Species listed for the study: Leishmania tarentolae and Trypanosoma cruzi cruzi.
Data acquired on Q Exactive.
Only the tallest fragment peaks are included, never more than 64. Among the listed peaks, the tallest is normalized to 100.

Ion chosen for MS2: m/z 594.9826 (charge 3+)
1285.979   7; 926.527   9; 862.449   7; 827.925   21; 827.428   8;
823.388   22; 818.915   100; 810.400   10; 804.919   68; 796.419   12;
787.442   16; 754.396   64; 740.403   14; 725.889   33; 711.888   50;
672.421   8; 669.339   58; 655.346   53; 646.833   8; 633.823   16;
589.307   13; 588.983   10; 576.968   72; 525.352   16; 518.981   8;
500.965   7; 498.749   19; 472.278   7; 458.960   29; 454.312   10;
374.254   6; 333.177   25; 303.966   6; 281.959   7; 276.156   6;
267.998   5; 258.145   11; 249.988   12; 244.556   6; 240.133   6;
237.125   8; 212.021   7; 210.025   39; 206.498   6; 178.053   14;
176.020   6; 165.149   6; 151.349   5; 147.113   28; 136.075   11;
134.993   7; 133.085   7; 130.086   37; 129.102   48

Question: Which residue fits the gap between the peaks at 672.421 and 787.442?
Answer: A gap of 115.021 fits aspartate (D), residue mass 115.027.

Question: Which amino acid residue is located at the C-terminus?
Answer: The residue is lysine (K).

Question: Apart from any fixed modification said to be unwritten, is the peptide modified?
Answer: Yes. On the peptide: carbamidomethylation on C10.

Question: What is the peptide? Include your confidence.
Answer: RIALAFDRYC[Carbamidomethyl]AIGEK, 0.99

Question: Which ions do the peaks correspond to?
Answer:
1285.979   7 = ?; 926.527   9 = b8-NH3; 862.449   7 = ?; 827.925   21 = ?; 827.428   8 = ?;
823.388   22 = ?; 818.915   100 = b14 2+; 810.400   10 = b14-NH3 2+; 804.919   68 = y14-H2O 2+; 796.419   12 = ?;
787.442   16 = b7; 754.396   64 = b13 2+; 740.403   14 = ?; 725.889   33 = b12 2+; 711.888   50 = ?;
672.421   8 = b6; 669.339   58 = b11 2+; 655.346   53 = ?; 646.833   8 = ?; 633.823   16 = b10 2+;
589.307   13 = parent-NH3 3+; 588.983   10 = parent-H2O 3+; 576.968   72 = ?; 525.352   16 = b5; 518.981   8 = ?;
500.965   7 = ?; 498.749   19 = y8 2+; 472.278   7 = b8 2+; 458.960   29 = ?; 454.312   10 = b4;
374.254   6 = ?; 333.177   25 = y3; 303.966   6 = ?; 281.959   7 = ?; 276.156   6 = y2;
267.998   5 = ?; 258.145   11 = y2-H2O; 249.988   12 = ?; 244.556   6 = ?; 240.133   6 = ?;
237.125   8 = ?; 212.021   7 = ?; 210.025   39 = ?; 206.498   6 = ?; 178.053   14 = ?;
176.020   6 = ?; 165.149   6 = ?; 151.349   5 = ?; 147.113   28 = y1; 136.075   11 = immonium Y;
134.993   7 = ?; 133.085   7 = ?; 130.086   37 = y1-NH3; 129.102   48 = y1-H2O

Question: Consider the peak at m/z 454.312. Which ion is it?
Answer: Identity of m/z 454.312: b4 - the first 4 residues (RIAL), charge 1+.

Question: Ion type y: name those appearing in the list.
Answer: y1, y2, y3 and y8.